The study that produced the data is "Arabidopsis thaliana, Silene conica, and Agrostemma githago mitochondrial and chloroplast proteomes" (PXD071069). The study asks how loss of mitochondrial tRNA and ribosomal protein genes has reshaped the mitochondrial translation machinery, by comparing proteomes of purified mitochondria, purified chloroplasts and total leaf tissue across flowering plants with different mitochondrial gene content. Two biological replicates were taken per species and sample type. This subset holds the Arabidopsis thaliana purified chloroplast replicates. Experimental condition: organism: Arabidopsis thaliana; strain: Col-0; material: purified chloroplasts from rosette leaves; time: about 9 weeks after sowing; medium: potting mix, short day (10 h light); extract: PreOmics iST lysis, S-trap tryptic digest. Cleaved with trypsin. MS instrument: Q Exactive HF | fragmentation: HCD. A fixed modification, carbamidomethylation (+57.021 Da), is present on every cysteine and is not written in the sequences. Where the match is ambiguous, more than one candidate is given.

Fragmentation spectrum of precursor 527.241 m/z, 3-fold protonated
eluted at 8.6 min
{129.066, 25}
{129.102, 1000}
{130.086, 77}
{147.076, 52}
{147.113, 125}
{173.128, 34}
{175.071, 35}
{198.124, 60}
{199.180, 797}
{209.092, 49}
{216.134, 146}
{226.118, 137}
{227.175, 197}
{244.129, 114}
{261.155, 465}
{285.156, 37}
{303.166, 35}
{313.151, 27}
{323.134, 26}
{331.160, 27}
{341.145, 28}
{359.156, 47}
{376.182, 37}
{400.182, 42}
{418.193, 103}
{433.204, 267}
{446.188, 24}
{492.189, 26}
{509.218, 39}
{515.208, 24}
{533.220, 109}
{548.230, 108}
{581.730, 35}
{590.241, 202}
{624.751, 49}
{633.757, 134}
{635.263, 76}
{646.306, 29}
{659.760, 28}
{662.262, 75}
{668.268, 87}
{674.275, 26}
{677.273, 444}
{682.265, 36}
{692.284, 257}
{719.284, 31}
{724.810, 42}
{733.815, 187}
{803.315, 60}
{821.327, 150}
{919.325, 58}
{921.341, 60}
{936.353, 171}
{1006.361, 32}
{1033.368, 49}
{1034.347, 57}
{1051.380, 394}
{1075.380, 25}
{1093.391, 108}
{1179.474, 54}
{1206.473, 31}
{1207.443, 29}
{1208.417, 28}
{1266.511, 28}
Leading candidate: ILSSKDDEGSDGDNK [0.99]
Modified residues: none; Molecular formula: C62H102N18O30; Backbone bonds with an ion: 14 of 14; Order taken from the database: none
Fragment matches:
{129.066, 25} [unknown]
{129.102, 1000} [y1-18]
{130.086, 77} [y1-17]
{147.076, 52} [int(SS-28)]
{147.113, 125} [y1]
{173.128, 34} [unknown]
{175.071, 35} [int(SS)]
{198.124, 60} [int(SK-18)]
{199.180, 797} [a2]
{209.092, 49} [unknown]
{216.134, 146} [int(SK)]
{226.118, 137} [unknown]
{227.175, 197} [b2]
{244.129, 114} [y2-17]
{261.155, 465} [y2]
{285.156, 37} [int(SSK-18)]
{303.166, 35} [int(SSK)]
{313.151, 27} [int(SKD-18)]
{323.134, 26} [unknown]
{331.160, 27} [int(SKD)]
{341.145, 28} [unknown]
{359.156, 47} [y3-17]
{376.182, 37} [y3]
{400.182, 42} [unknown]
{418.193, 103} [int(SSKD)]
{433.204, 267} [y4]
{446.188, 24} [int(SKDD)]
{492.189, 26} [unknown]
{509.218, 39} [unknown]
{515.208, 24} [unknown]
{533.220, 109} [unknown]
{548.230, 108} [y5]
{581.730, 35} [y11-17(2+)]
{590.241, 202} [y11(2+)]
{624.751, 49} [y12-18(2+)]
{633.757, 134} [y12(2+)]
{635.263, 76} [y6]
{646.306, 29} [unknown]
{659.760, 28} [unknown]
{662.262, 75} [unknown]
{668.268, 87} [y13-18(2+)]
{674.275, 26} [y7-18]
{677.273, 444} [y13(2+)]
{682.265, 36} [unknown]
{692.284, 257} [y7]
{719.284, 31} [unknown]
{724.810, 42} [y14-18(2+)]
{733.815, 187} [y14(2+)]
{803.315, 60} [y8-18]
{821.327, 150} [y8]
{919.325, 58} [y9-17]
{921.341, 60} [unknown]
{936.353, 171} [y9]
{1006.361, 32} [unknown]
{1033.368, 49} [y10-18]
{1034.347, 57} [y10-17]
{1051.380, 394} [y10]
{1075.380, 25} [unknown]
{1093.391, 108} [unknown]
{1179.474, 54} [y11]
{1206.473, 31} [unknown]
{1207.443, 29} [unknown]
{1208.417, 28} [unknown]
{1266.511, 28} [y12]